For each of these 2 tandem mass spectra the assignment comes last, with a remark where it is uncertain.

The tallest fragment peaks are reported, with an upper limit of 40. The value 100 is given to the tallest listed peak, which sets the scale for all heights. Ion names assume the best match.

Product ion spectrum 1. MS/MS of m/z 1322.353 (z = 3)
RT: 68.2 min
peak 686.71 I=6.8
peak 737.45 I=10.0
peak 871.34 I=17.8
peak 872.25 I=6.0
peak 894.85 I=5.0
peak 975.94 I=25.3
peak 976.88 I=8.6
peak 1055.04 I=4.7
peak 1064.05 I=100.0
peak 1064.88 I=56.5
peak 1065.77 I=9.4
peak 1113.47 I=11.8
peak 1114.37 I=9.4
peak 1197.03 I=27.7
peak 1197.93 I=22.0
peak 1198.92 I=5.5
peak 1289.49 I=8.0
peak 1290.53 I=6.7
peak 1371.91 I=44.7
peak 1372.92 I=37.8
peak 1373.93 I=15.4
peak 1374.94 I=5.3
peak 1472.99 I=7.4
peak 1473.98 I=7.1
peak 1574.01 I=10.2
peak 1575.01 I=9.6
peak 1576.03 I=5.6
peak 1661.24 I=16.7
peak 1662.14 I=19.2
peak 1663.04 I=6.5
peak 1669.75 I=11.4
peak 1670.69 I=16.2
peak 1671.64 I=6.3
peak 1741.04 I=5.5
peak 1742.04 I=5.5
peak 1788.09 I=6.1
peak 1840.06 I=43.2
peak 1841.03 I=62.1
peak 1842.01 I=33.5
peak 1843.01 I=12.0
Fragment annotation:
- 1371.91: y10
- 686.71: y10²⁺
- 1472.99: y11 +T
- 1574.01: y12 +T
- 1064.05: y17²⁺
- 1113.47: y18²⁺ +V
- 1741.04: b12
- 871.34: b12²⁺
- 1840.06: b13 +V
- 1197.03: b18²⁺
- 1372.92: y10 13C
- 1473.98: y11 13C
- 1575.01: y12 13C
- 1742.04: b12 13C
Call: (tmt)-QENIINFFEDNFVPEINVTTPSQNEVLEVK(tmt) (60%)

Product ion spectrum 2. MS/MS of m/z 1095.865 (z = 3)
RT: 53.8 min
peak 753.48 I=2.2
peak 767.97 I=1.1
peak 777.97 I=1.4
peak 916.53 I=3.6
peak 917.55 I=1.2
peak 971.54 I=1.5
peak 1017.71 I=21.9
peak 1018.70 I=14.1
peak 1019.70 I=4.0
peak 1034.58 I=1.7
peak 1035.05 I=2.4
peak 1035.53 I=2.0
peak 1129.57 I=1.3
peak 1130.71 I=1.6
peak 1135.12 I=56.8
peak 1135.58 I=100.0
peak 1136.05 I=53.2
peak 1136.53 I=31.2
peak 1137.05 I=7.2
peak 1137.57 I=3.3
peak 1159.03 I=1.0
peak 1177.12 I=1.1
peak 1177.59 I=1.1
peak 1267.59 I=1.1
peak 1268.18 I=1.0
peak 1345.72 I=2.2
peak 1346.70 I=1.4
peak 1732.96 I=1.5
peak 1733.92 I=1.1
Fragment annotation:
- 753.48: y4
- 916.53: y5 +Y
- 1035.53: y15²⁺
- 1135.58: y17²⁺ +SL
- 917.55: y5 13C
Call: (tmt)-VDQNDNTSLQWSNPAQQTLYFDDK(tmt) (90%)

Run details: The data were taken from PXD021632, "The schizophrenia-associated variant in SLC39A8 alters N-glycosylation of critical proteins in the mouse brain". The sample was sourced from Mus musculus. Sample details: material: cerebral cortex; time: adult; extract: N-glycopeptides (HILIC and multi-lectin enrichment, PNGase F deglycosylated); fraction: 9. Protease: trypsin. Fragmentation: CID; instrument: Orbitrap Fusion Lumos. The fragment scans are low resolution (about ±0.5 m/z).